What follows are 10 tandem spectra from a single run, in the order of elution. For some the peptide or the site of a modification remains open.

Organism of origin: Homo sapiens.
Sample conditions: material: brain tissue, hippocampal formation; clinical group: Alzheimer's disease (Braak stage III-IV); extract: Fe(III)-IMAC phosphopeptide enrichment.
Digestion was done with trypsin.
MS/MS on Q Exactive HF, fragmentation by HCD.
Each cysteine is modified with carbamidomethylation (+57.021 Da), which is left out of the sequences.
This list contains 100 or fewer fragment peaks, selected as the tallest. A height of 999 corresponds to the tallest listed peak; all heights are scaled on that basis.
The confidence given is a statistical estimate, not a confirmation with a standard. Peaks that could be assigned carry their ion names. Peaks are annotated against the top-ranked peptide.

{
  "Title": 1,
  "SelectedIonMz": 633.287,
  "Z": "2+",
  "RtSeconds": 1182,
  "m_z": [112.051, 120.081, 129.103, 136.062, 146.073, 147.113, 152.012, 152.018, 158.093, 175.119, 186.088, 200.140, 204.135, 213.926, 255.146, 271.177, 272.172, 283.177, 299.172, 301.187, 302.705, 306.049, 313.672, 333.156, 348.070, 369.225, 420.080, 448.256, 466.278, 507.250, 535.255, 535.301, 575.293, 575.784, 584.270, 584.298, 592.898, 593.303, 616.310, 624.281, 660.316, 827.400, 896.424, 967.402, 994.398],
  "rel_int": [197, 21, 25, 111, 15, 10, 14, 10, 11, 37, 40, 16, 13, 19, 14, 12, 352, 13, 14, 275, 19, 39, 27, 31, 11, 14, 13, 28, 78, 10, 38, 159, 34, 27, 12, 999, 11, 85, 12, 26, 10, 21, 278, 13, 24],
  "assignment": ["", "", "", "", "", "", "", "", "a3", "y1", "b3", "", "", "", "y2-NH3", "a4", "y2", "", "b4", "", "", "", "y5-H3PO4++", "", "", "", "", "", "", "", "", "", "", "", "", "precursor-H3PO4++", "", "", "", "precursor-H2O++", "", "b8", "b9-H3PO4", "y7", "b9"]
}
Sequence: GGALQDRES[+79.9663]PR (prob. 99%)
Molecular formula: C47H81N18O21P
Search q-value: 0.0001
Source protein: Sorbin and SH3 domain-containing protein 2 (SORBS2, O94875)
Organism: Homo sapiens

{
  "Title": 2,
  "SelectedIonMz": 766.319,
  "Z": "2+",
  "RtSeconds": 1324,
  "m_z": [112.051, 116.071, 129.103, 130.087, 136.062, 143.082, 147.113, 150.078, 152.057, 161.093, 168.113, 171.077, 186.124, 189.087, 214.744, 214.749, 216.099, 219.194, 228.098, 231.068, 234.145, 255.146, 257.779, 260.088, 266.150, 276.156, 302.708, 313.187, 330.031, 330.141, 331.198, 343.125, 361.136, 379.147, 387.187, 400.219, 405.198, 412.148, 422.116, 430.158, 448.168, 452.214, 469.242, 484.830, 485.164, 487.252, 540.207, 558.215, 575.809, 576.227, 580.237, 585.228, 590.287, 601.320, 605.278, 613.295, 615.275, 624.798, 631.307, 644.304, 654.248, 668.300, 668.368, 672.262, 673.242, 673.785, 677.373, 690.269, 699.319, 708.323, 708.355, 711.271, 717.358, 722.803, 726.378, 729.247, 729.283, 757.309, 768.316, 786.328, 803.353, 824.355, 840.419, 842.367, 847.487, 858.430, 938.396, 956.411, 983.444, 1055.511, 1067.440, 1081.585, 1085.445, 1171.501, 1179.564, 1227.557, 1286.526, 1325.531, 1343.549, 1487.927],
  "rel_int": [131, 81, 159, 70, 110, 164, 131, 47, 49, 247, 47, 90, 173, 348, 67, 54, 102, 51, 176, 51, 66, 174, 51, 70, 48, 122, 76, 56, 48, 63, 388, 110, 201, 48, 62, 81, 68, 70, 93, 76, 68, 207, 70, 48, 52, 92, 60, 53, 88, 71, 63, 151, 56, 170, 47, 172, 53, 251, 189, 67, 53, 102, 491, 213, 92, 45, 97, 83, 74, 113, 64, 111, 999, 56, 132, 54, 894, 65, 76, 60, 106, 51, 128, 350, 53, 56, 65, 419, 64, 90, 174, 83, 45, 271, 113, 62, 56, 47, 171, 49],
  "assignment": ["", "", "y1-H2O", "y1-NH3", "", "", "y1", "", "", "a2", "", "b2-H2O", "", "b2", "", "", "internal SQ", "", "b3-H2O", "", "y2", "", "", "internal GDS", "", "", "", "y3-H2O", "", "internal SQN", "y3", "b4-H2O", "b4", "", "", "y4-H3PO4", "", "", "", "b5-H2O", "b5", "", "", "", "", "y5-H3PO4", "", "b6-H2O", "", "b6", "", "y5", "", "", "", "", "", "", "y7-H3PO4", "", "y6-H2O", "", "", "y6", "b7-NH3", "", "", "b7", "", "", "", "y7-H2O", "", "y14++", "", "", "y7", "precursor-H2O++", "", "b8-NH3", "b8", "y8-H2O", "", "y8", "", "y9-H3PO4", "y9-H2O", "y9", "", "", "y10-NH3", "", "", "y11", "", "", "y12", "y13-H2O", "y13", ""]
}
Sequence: STGDSQNLGSSS[+79.9663]PSK (prob. 95%)
Molecular formula: C56H95N18O30P
Source protein: Growth arrest-specific protein 7 (GAS7, O60861)
Organism: Homo sapiens

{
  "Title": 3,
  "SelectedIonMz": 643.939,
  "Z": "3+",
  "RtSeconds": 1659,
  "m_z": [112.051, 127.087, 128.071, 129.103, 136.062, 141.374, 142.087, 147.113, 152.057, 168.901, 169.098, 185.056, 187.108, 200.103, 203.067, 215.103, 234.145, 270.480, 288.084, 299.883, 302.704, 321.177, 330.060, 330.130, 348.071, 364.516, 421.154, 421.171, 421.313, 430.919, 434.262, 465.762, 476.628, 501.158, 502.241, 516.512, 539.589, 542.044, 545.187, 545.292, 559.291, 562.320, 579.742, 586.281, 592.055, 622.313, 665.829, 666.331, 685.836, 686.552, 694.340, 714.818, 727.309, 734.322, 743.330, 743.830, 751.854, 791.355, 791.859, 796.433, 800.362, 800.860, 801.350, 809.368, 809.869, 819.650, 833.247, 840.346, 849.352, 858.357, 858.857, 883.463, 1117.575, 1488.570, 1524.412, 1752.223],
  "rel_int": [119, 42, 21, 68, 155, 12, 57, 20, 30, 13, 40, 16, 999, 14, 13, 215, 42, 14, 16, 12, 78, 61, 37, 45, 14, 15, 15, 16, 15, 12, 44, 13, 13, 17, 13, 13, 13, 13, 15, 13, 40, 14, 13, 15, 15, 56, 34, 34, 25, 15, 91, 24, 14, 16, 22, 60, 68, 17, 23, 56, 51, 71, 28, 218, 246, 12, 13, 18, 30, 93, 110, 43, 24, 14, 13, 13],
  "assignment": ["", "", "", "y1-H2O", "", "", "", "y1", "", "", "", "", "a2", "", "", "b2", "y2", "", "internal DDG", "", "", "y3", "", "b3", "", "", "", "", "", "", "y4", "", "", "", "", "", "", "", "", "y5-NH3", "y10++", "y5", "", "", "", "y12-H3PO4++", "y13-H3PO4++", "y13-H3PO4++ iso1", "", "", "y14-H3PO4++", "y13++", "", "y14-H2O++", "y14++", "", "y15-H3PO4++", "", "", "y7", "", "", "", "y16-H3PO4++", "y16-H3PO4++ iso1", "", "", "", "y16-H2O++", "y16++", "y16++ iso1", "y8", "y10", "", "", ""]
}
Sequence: DVDDGSGS[+79.9663]PHSPHQLSSK (prob. 95%)
Molecular formula: C75H117N24O34P
Source protein: Serine/threonine-protein kinase WNK1 (WNK1, Q9H4A3)
Organism: Homo sapiens

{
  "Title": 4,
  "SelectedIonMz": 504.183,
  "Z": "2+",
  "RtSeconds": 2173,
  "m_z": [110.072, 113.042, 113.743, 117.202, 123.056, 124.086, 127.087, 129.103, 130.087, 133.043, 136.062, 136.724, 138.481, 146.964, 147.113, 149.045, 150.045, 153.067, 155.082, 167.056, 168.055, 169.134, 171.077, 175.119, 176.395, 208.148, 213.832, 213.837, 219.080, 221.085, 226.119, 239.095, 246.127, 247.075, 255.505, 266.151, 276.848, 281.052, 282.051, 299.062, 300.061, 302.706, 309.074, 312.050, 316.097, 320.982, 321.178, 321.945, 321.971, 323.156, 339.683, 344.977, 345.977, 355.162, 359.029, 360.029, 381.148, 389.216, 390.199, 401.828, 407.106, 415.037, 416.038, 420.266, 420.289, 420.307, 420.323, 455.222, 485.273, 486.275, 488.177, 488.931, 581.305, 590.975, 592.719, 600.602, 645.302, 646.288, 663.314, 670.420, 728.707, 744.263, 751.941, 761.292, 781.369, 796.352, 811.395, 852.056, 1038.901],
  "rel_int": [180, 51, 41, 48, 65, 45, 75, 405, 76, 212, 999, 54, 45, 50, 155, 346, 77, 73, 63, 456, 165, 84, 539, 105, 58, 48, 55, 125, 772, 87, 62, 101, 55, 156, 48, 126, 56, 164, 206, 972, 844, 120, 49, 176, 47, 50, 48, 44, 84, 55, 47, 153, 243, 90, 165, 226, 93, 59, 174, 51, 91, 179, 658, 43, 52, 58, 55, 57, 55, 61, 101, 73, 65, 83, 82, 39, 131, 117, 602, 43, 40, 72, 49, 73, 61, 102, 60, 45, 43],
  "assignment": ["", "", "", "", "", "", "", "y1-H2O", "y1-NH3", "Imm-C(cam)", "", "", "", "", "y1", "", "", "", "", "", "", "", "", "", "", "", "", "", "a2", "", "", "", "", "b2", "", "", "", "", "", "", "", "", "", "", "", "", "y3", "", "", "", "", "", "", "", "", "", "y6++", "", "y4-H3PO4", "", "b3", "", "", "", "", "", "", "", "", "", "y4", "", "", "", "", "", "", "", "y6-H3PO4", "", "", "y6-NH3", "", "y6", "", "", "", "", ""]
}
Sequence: DMCLS[+79.9663]SSK (prob. 90%)
Molecular formula: C35H63N10O18PS2
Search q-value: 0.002
Source protein: Synaptic vesicle glycoprotein 2B (SV2B, Q7L1I2)
Organism: Homo sapiens

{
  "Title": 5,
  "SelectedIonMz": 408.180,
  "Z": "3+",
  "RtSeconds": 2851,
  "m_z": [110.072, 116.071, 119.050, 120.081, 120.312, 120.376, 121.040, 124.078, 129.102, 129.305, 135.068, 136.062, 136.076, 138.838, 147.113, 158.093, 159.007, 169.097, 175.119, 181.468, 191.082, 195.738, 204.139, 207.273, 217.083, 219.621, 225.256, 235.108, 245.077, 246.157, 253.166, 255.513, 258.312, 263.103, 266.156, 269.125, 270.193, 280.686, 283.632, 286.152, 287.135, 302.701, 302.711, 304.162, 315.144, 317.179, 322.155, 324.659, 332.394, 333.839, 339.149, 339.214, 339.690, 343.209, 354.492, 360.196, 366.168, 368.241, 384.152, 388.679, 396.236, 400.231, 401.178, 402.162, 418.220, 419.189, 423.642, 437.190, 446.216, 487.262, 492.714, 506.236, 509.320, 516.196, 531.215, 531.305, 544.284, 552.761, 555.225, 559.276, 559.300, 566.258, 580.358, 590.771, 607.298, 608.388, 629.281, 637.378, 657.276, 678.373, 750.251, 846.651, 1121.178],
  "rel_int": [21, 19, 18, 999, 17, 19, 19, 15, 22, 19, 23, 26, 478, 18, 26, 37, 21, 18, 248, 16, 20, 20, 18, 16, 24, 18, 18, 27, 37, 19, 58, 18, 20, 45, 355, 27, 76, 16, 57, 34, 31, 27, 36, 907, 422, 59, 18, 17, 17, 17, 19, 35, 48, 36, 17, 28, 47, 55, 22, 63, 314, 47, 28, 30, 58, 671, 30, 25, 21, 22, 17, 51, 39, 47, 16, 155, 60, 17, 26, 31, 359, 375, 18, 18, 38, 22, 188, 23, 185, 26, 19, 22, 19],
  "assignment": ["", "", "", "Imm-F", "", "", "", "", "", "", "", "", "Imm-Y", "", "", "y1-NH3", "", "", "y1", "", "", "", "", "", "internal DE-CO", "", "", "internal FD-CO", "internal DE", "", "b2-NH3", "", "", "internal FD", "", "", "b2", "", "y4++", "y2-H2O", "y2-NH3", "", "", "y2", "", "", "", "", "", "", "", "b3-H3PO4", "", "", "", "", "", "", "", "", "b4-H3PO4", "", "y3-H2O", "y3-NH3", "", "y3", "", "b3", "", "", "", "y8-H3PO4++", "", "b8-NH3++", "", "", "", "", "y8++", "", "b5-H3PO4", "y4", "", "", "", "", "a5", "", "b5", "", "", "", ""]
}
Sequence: IRS[+79.9663]GYFDER (prob. 99%)
Molecular formula: C50H76N15O19P
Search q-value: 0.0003
Source protein: Creatine kinase U-type, mitochondrial (CKMT1A, P12532)
Organism: Homo sapiens

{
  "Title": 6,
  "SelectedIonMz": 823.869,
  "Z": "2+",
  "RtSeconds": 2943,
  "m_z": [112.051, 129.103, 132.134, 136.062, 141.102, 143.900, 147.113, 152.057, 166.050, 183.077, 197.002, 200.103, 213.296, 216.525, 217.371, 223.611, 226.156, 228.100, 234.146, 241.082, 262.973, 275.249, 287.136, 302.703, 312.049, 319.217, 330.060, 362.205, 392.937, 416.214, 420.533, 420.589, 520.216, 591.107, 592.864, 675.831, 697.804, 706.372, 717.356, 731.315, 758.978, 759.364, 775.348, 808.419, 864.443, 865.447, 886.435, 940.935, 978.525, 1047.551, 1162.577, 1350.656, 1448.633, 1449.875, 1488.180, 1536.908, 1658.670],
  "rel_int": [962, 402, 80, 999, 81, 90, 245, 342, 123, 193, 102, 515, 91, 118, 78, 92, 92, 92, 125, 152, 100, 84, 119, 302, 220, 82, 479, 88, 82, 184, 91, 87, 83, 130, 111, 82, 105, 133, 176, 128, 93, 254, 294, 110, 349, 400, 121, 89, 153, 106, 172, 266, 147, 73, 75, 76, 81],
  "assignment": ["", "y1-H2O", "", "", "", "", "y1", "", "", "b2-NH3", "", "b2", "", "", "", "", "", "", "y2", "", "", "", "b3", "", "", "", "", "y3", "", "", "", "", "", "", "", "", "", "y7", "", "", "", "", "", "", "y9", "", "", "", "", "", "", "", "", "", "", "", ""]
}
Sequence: AQSTDS[+79.9663]LGTSGSLQSK (prob. 75%) or AQST[+79.9663]DSLGTSGSLQSK (prob. 15%)
Too few site-determining ions to place the modification firmly.
Source protein: Rab GTPase-binding effector protein 1 (RABEP1, Q15276)
Organism: Homo sapiens

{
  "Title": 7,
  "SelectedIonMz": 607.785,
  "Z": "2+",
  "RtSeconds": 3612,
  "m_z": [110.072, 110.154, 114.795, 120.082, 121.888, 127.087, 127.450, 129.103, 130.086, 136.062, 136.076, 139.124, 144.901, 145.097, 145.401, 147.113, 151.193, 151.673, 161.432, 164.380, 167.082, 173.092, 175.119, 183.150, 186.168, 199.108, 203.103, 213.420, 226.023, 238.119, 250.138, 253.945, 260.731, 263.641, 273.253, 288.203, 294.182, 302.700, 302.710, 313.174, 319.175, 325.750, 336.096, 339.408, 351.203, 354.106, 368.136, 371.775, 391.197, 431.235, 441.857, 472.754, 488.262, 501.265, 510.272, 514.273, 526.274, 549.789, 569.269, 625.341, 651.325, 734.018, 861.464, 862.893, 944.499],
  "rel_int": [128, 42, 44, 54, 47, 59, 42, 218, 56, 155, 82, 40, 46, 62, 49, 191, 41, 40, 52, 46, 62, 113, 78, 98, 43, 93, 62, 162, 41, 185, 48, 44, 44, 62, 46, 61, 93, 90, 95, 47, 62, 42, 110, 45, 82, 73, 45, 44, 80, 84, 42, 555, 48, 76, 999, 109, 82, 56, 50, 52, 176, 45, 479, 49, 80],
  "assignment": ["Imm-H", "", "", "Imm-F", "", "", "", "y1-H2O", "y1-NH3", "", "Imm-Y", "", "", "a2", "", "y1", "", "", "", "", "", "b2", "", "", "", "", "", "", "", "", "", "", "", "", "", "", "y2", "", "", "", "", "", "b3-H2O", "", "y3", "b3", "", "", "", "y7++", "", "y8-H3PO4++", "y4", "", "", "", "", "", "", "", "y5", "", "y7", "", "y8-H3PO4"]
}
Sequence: ATT[+79.9663]PLYHGFK (prob. 99%)
Molecular formula: C54H80N13O17P
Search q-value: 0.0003
Source protein: E3 ubiquitin-protein ligase UBR4 (UBR4, Q5T4S7)
Organism: Homo sapiens

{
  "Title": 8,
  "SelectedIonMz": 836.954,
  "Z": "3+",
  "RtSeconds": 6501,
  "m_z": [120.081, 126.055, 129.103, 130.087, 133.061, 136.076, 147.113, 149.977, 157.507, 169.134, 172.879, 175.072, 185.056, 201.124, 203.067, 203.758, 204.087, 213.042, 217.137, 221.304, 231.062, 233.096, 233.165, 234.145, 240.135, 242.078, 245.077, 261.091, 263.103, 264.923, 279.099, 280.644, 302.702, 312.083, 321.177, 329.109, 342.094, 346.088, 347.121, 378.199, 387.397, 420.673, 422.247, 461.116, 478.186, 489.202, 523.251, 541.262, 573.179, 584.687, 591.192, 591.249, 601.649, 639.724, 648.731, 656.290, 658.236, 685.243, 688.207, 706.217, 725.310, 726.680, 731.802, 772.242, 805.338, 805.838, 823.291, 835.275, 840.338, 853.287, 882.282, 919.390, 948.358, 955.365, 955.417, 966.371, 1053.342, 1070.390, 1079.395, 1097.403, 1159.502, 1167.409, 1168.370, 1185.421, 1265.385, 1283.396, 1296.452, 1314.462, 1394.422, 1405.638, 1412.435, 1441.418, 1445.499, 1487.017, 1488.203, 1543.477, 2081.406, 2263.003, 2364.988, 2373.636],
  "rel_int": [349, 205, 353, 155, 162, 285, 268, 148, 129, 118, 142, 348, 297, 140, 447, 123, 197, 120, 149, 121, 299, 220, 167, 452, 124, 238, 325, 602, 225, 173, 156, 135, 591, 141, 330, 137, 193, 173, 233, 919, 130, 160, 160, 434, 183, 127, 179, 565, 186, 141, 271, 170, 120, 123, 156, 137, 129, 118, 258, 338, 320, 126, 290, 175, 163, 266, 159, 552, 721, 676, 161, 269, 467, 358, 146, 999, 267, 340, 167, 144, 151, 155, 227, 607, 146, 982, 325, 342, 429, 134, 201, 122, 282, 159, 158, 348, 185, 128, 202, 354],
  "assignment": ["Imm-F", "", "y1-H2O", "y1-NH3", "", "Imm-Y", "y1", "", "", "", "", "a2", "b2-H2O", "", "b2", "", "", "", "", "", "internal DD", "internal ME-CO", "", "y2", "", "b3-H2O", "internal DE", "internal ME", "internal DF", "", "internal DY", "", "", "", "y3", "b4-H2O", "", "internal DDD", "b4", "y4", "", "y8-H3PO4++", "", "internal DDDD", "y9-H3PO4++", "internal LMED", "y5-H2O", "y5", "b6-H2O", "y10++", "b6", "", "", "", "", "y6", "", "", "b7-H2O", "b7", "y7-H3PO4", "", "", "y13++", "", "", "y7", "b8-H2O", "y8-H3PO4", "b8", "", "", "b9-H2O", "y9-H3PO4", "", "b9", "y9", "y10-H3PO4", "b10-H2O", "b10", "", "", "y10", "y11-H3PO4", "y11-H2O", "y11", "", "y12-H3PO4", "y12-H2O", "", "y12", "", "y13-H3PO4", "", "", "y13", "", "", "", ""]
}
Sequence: DSGSDEDFLMEDDDDS[+79.9663]DYGSSK (prob. 99%)
Molecular formula: C96H138N23O52PS
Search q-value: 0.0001
Source protein: Nuclear ubiquitous casein and cyclin-dependent kinase substrate 1 (NUCKS1, Q9H1E3)
Organism: Homo sapiens

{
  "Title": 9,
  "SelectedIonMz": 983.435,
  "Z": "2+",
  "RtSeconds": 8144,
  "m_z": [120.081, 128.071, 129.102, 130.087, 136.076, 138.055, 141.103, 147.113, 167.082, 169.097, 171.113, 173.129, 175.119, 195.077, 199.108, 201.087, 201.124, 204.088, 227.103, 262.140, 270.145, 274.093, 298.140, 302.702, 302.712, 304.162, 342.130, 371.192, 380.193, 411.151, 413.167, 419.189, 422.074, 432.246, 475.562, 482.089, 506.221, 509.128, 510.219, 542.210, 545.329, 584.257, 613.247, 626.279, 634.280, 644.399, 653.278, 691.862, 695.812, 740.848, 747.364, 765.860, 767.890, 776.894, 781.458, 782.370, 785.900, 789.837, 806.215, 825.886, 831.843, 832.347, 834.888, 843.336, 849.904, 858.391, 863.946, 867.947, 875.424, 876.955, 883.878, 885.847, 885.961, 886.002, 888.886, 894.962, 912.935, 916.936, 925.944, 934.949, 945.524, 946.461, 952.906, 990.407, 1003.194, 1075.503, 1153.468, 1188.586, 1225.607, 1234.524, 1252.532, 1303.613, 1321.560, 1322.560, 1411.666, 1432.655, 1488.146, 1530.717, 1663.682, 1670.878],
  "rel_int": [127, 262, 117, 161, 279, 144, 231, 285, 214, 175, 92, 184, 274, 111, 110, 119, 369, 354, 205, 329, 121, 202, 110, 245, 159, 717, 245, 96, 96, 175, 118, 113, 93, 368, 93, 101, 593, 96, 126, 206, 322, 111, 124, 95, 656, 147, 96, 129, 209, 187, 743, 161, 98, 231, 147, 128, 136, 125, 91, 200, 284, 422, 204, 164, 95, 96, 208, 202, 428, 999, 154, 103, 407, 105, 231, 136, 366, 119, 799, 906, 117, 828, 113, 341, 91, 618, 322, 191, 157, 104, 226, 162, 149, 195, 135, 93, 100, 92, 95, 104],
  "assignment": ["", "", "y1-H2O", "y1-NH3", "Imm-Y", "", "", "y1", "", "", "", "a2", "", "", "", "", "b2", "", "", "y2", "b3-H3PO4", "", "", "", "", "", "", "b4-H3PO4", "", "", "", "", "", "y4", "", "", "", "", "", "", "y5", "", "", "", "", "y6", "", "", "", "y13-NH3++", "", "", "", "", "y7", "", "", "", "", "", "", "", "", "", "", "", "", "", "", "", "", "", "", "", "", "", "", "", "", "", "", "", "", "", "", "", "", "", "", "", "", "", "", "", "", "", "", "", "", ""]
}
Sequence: SLS[+79.9663]TSGES[+79.9663]LYHVLGLDK (prob. 25%) or SLST[+79.9663]SGES[+79.9663]LYHVLGLDK (prob. 10%) or SLS[+79.9663]TS[+79.9663]GESLYHVLGLDK (prob. 10%) or SLS[+79.9663]TSGESLY[+79.9663]HVLGLDK (prob. 10%)
Too few site-determining ions to place the modification firmly.

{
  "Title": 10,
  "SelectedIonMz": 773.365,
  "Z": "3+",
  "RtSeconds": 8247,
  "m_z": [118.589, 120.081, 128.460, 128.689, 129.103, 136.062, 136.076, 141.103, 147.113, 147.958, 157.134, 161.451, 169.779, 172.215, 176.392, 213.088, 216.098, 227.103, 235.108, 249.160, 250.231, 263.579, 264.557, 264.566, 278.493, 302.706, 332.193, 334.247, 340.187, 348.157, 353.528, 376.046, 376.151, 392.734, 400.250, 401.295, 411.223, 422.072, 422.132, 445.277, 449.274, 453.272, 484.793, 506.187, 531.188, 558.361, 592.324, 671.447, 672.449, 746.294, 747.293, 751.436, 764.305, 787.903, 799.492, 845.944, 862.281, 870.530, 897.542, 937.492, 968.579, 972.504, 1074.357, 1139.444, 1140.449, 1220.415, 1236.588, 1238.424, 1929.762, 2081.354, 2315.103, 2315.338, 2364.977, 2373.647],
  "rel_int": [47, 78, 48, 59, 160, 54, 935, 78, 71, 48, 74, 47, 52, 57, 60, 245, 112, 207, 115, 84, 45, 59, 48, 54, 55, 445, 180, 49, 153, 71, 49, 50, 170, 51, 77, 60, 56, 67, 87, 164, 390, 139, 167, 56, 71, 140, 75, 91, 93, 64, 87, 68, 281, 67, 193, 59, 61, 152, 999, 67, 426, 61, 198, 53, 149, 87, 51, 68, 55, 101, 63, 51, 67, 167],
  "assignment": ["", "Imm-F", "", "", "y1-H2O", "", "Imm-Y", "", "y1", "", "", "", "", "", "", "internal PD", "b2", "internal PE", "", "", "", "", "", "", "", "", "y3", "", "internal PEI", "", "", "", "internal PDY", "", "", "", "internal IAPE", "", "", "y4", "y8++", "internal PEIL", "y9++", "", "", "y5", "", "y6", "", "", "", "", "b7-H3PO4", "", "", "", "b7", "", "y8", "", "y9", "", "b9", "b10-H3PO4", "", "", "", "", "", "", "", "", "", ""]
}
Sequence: TNTFCGT[+79.9663]PDYIAPEILLGQK (prob. 45%) or TNT[+79.9663]FCGTPDYIAPEILLGQK (prob. 40%) or T[+79.9663]NTFCGTPDYIAPEILLGQK (prob. 10%)
Too few site-determining ions to place the modification firmly.
Source protein: Protein kinase C theta type (PRKCQ, Q04759)
Organism: Homo sapiens